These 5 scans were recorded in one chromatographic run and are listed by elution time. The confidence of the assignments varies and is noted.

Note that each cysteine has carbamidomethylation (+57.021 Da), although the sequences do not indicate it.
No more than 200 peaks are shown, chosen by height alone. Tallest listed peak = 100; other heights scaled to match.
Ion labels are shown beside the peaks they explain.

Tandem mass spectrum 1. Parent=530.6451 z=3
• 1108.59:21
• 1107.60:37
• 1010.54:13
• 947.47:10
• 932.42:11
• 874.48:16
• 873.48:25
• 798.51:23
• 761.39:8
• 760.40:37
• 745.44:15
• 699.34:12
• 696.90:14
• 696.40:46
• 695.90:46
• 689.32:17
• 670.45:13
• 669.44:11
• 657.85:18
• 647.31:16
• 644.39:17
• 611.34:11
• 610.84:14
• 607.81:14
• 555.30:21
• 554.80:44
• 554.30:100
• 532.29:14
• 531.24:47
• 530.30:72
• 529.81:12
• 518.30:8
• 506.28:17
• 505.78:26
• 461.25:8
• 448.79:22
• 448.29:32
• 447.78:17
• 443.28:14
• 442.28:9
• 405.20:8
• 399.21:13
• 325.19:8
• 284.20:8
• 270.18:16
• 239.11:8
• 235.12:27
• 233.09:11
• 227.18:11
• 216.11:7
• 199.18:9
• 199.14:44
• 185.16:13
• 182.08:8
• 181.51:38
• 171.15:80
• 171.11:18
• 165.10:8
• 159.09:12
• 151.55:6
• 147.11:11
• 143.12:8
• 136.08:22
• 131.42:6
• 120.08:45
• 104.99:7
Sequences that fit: none found

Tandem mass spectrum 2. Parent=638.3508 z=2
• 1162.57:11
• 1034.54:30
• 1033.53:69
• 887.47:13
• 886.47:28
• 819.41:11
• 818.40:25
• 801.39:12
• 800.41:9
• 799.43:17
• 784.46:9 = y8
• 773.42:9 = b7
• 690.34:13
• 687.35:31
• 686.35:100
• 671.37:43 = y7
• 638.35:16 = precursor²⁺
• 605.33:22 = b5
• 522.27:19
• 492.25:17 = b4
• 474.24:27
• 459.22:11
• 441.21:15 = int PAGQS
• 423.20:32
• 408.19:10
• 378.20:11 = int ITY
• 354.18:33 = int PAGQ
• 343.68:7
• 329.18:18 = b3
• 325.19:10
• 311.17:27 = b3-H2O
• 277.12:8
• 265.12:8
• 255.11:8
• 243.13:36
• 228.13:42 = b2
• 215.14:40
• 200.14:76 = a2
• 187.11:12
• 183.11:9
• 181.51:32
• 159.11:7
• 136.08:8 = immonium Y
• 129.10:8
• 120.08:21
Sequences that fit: {"NITYLPAGQSVL": 0.90}

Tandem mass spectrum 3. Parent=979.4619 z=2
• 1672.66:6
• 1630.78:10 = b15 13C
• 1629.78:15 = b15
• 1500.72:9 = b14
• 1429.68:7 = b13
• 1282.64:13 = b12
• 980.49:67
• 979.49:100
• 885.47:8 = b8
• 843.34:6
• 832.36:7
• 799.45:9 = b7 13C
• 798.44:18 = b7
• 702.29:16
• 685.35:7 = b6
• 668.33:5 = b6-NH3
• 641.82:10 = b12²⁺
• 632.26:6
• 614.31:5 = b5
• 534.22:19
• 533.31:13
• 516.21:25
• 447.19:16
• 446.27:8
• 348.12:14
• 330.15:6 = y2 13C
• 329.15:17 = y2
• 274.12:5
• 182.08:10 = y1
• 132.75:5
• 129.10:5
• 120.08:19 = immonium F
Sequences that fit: {"KEELNAISGPNEFAEFY": 0.99}

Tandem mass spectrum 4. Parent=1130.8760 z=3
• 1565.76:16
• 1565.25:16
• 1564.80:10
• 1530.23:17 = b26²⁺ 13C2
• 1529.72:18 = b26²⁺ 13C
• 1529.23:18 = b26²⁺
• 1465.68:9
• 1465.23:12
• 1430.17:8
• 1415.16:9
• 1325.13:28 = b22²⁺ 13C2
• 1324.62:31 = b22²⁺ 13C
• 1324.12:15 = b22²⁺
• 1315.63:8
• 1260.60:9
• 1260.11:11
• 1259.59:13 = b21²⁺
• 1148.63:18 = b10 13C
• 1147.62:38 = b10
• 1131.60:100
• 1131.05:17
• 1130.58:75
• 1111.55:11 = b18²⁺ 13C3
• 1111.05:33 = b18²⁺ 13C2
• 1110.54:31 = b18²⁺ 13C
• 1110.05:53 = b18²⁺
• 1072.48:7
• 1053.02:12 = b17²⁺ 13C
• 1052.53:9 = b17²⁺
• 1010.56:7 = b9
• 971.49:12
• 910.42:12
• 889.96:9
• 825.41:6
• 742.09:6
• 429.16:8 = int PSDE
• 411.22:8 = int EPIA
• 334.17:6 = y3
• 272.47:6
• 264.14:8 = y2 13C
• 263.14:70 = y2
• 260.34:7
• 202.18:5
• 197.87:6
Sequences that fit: {"RIEVEQALAHPYLEQYYDPSDEPIAEAPF": 0.90}

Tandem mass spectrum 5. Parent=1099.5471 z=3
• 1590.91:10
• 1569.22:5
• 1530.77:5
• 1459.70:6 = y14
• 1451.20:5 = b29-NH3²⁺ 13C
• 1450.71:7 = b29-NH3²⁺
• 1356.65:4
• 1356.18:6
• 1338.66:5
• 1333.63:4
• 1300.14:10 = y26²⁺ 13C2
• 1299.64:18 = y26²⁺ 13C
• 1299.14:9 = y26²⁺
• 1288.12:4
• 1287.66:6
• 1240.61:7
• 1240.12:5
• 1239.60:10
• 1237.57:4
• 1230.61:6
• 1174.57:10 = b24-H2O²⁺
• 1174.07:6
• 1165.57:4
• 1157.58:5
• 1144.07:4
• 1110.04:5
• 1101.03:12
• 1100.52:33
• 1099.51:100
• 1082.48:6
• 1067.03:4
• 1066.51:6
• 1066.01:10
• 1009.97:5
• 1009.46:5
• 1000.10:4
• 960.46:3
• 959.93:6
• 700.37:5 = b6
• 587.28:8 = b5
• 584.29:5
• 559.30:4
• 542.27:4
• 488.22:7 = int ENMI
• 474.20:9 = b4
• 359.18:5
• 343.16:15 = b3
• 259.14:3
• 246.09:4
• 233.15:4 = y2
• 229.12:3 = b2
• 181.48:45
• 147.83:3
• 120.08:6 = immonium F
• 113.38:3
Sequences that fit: {"VENMIIPAQGHFGISAATGGLADDHDVLSFLT": 0.60}

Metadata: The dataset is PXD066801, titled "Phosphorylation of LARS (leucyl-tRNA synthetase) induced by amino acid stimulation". Source species: Homo sapiens. Conditions of this sample: strain: HEK293T; material: cells; genotype: overexpression of FLAG-tagged LARS; extract: anti-FLAG affinity purification, in-gel digest of LARS band. Peptides were generated by digestion with trypsin. Spectra from Orbitrap Eclipse.